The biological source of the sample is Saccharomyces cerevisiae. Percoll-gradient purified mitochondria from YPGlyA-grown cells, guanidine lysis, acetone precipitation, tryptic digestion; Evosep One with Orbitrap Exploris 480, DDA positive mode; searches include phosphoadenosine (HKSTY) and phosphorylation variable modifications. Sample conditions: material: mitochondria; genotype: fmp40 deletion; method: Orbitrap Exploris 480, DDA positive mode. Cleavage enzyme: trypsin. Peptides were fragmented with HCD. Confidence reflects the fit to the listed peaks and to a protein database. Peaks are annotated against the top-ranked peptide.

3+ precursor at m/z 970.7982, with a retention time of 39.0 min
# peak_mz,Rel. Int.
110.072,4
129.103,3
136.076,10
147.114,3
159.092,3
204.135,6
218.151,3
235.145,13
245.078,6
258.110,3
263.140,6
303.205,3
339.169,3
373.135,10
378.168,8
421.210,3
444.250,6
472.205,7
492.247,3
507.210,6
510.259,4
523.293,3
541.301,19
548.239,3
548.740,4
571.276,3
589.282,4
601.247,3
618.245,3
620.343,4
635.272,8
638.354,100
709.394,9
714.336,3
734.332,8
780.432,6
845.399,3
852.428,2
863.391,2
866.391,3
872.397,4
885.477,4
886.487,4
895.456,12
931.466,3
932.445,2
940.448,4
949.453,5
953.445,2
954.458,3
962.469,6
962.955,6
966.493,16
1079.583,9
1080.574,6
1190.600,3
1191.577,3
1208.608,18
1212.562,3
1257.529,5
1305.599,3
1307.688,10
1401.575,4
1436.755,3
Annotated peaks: 110.072 -> imm(H), 129.103 -> y1-H2O, 136.076 -> imm(Y), 147.114 -> y1, 159.092 -> imm(W), 204.135 -> y2, 303.205 -> y3, 472.205 -> b5-H2O, 548.239 -> b10^2+, 548.740 -> b10^2+ M+1, 571.276 -> b6-H2O, 589.282 -> b6, 866.391 -> b8, 885.477 -> y8, 886.487 -> y8 M+1, 1305.599 -> b12
First choice: TGHGHVNYNN(deam)IPSVM(ox)YSHPEVAWVGK 55%; alternatively TGHGHVNYN(deam)NIPSVM(ox)YSHPEVAWVGK 30%
From protein: Dihydrolipoyl dehydrogenase, mitochondrial (LPD1, P09624)
Organism: Saccharomyces cerevisiae
Measured neutral mass: 2909.373 Da